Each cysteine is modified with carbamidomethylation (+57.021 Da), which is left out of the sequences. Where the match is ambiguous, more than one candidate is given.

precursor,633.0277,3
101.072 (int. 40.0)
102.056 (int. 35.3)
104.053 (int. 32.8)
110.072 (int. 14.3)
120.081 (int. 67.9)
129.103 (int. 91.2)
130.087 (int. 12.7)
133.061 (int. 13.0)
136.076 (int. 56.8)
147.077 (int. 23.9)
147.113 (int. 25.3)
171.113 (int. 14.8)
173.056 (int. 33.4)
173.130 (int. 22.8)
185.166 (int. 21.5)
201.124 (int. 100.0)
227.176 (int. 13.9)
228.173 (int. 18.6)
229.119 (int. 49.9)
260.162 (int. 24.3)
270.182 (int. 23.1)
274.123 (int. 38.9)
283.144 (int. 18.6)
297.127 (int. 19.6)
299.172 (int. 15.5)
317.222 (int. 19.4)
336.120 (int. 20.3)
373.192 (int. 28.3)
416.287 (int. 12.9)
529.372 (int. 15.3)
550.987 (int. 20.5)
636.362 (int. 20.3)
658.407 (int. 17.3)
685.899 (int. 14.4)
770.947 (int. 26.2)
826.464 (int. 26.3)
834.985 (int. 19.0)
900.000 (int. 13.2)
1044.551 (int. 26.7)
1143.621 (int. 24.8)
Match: VEQGIVKVGDDVEIVGLK
Confidence: 0.99
Elemental formula: C84H145N21O28; Theoretical neutral mass: 1896.0568 Da; Share of listed intensity explained: 54%; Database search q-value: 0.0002; Order not fixed by the main ion series: V1-E2, G4-I5, G9-V12, G16-L17
Assignments:
y1 147.113
y3 317.222
y4 416.287
y5 529.372
y6 658.407
y10 1044.551
y11 1143.621
y12++ 636.362
y13++ 685.899
y15++ 770.947
y16++ 834.985
b2 229.119
y1-H2O 129.103
y1-NH3 130.087
y16-NH3++ 826.464
a2 201.124
int(GIV) 270.182
int(QGI) 299.172
immonium Q 101.072
immonium E 102.056

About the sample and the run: Sample source (organism): Marchantia polymorpha. The proteins had been digested by trypsin. MS instrument: Q Exactive | fragmentation: HCD.